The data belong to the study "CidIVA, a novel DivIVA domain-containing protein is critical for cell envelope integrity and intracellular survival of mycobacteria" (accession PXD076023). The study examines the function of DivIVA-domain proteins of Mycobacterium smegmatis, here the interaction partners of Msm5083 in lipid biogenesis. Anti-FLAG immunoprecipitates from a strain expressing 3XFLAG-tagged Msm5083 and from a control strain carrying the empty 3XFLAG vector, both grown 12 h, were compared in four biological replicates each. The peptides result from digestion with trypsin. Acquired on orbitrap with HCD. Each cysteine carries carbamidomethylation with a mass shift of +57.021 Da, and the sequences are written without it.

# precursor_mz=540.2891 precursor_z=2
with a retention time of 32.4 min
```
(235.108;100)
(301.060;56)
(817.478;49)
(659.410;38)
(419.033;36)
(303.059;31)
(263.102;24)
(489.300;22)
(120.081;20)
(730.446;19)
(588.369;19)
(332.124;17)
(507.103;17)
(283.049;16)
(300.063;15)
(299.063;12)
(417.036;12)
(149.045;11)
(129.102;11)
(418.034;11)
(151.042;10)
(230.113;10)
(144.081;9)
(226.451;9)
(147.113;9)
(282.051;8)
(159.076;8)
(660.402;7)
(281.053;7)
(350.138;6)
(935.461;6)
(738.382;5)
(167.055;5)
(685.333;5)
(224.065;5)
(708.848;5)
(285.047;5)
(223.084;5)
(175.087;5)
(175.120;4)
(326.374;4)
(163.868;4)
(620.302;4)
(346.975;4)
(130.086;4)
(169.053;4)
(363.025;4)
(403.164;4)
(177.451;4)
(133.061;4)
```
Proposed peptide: DFSAAVTQIK, 99%
Formula: C48H78N12O16
Theoretical neutral mass: 1078.5659 Da
Precursor mass error: -2.1 ppm
Intensity explained: 51%
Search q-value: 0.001
Neutral mass: 1078.564 Da
Annotated peaks: 120.081 [immonium F], 129.102 [y1-H2O], 130.086 [y1-NH3], 147.113 [y1], 159.076 [int(SA)], 230.113 [int(TQ)], 235.108 [a2], 263.102 [b2], 332.124 [b3-H2O], 350.138 [b3], 403.164 [b4-H2O], 489.300 [y4], 588.369 [y5], 659.410 [y6], 730.446 [y7], 817.478 [y8]